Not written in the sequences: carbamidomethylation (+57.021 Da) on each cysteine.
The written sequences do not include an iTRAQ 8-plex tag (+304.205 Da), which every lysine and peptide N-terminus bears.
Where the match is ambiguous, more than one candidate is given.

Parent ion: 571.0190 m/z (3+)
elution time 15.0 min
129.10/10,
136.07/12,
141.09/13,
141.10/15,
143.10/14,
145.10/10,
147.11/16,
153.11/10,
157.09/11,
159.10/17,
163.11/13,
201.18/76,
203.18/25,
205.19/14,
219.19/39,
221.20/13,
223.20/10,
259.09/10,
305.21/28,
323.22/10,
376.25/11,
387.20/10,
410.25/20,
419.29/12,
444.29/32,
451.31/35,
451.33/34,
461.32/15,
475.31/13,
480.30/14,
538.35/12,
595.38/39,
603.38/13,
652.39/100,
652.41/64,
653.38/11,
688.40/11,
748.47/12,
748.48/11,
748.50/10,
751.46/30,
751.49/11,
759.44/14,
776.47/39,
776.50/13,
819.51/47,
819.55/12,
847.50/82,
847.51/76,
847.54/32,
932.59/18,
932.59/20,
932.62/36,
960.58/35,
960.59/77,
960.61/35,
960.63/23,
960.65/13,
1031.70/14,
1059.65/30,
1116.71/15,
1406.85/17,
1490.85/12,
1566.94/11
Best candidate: RPFAAIVGGSK
Reliability: firm, 99%
Error: -2.9 ppm
Bonds covered: 8 of 10
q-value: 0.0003
Measured neutral mass: 1710.035 Da
Order taken from the database: P2-A4
Ion assignments:
m/z 305.21: tag ion
m/z 451.31: y1
m/z 461.32: b1
m/z 538.35: y2
m/z 595.38: y3
m/z 652.39: y4
m/z 688.40: b3-NH3
m/z 748.47: a4
m/z 751.46: y5
m/z 759.44: b4-NH3
m/z 776.47: b4
m/z 819.51: a5
m/z 847.51: b5
m/z 932.59: a6
m/z 960.59: b6
m/z 1059.65: b7

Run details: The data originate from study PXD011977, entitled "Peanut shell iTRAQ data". Sample from Arachis hypogaea. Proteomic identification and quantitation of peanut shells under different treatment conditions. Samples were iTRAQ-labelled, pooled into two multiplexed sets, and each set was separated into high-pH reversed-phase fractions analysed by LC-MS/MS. Recorded for this sample: run type: fraction series; material: shell; extract: high-pH reversed-phase peptide fraction; itraq channels: mixed treatment conditions. The protease used was trypsin. Mass spectrometer used: TripleTOF 5600.